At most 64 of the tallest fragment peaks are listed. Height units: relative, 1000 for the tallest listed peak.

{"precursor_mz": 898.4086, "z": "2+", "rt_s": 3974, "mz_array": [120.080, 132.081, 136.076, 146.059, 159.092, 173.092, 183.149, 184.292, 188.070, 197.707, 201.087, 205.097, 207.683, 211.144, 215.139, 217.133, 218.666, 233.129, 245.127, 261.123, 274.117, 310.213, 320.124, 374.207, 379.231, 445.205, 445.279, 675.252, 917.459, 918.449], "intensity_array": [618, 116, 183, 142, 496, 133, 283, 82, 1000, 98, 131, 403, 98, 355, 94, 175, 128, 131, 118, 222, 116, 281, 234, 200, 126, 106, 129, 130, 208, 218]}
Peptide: YPIVSIEDPFAEDDW 0.85 / something unlisted 0.15
PTMs: none | Calculated mass: 1794.7988 Da | Precursor error: +2.1 ppm | Cleavages seen: 5 of 14 | Order taken from the database: Y1-P2, V4-D8, P9-D13
Fragment assignments: Imm-F 120.080; Imm-Y 136.076; Imm-W 159.092; y1 205.097; a2 233.129; b2 261.123; internal-PIV 310.213; y2 320.124; b3 374.207; internal-PFAE 445.205; b8 917.459

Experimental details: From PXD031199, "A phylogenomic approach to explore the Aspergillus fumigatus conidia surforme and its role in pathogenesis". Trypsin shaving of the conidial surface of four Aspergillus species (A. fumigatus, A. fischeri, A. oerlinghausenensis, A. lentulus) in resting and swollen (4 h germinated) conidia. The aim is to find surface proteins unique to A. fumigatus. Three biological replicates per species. Recorded for this sample: material: conidial surface peptides (trypsin shaving); medium: potato dextrose agar. Proteins were proteolysed with trypsin. Instrument: Q Exactive HF.